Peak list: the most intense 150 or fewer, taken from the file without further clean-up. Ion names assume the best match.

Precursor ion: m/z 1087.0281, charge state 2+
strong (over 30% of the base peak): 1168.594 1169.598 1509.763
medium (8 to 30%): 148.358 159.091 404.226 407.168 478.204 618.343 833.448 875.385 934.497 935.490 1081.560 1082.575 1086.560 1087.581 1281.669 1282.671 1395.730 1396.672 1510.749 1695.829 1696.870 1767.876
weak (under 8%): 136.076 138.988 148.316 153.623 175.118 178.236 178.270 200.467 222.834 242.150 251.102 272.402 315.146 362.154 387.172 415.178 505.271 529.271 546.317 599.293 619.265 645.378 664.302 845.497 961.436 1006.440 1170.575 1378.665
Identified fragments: y1 at 175.118, y3 at 404.226, y4 at 505.271, y5 at 618.343, y7 at 833.448, y8 at 934.497, y9 at 1081.560, y10 at 1168.594, y11 at 1281.669, y12 at 1395.730, y13 at 1509.763, y14 at 1695.829, b3 at 407.168, b4 at 478.204, y12-NH3 at 1378.665, QL internal at 242.150, GWA internal at 315.146, imm. Y at 136.076, imm. W at 159.091, y10 M+1 at 1169.598, y11 M+1 at 1282.671
ID: YGWAWNNISFTSQLTQTR
Est. probability: 0.99
Other contenders: none found
Modifications: none; Theoretical neutral mass: 2172.0389 Da; Matched intensity: 63%; Bond coverage: 13 of 17; Neutral mass: 2172.042 Da; Order taken from the database: Y1-W3, S12-Q13, Q16-T17

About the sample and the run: The sample: organism: Saccharomyces cerevisiae. Protein digestion was performed with trypsin. MS2 fragmentation method: HCD.